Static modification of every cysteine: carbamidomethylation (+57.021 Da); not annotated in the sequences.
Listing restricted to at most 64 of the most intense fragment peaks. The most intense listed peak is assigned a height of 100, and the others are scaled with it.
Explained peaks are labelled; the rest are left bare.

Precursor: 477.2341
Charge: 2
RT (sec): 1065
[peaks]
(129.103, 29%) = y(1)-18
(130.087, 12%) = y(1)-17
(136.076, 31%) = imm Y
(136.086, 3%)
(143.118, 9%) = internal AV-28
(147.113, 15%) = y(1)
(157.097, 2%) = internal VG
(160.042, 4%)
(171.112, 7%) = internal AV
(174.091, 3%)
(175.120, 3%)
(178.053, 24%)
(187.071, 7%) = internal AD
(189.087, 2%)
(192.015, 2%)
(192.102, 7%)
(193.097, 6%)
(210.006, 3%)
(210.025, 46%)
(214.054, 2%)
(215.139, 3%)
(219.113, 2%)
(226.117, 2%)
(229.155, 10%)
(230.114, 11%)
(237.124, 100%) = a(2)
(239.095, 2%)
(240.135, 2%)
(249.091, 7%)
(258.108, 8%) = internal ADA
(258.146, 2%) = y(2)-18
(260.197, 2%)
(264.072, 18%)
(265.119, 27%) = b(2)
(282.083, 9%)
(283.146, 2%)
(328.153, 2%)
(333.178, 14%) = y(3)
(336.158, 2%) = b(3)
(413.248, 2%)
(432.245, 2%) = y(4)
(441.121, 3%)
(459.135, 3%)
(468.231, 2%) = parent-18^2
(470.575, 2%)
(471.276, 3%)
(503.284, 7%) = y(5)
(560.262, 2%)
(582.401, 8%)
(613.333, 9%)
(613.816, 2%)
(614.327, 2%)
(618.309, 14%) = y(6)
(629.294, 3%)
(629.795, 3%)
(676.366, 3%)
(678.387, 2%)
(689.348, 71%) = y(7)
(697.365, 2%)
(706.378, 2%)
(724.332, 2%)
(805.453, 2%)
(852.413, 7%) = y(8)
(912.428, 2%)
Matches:
* TYADAVGEK - 0.99
PTMs: none
Calculated monoisotopic mass: 952.4502 Da
Mass error: +3.6 ppm
Cleavages seen: 7 of 8
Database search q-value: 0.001
Measured neutral mass: 952.454 Da
Residues the ladder does not order: G7-E8

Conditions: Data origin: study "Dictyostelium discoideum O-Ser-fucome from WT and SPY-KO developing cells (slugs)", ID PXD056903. The biological material was derived from Dictyostelium discoideum. Sample details: strain: AX3; genotype: wild type; treatment: immunoprecipitation with anti-O-Ser-fucose antibody; extract: anti-FOS immunoprecipitate. enzyme=trypsin. Acquisition details: instrument Q Exactive Plus, fragmentation HCD.